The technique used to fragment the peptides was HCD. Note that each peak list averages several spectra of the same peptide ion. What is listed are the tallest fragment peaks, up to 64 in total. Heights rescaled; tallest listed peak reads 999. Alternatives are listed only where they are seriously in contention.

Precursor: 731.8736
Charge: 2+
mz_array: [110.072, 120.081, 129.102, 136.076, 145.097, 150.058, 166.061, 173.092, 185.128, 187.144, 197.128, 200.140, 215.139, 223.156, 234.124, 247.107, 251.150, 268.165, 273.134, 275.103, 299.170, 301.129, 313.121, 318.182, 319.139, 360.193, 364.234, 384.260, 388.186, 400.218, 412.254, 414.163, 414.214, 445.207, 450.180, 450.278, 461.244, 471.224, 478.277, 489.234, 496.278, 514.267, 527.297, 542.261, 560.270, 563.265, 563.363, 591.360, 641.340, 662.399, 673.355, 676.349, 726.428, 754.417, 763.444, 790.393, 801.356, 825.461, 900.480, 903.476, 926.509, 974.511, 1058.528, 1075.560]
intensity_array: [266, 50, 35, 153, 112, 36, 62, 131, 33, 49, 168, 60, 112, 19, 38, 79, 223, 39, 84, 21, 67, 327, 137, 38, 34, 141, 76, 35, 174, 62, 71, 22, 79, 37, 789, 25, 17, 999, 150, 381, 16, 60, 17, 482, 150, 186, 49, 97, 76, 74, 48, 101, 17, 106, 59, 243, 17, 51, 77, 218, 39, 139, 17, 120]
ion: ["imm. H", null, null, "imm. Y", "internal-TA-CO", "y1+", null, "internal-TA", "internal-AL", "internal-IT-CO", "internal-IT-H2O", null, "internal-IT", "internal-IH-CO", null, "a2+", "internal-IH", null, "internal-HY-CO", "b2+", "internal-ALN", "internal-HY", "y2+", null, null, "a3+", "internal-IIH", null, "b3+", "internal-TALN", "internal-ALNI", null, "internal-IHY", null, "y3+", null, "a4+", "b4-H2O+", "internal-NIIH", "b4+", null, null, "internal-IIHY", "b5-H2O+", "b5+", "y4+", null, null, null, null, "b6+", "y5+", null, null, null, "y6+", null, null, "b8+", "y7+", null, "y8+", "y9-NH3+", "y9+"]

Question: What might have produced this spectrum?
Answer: Q(pyro)YITALNIIHYM (0.99)

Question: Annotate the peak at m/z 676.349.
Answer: It is y5+ at m/z 676.349: the last 5 residues (IIHYM), charge 1+.

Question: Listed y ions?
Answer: y1, y2, y3, y4, y5, y6, y7, y8 and y9.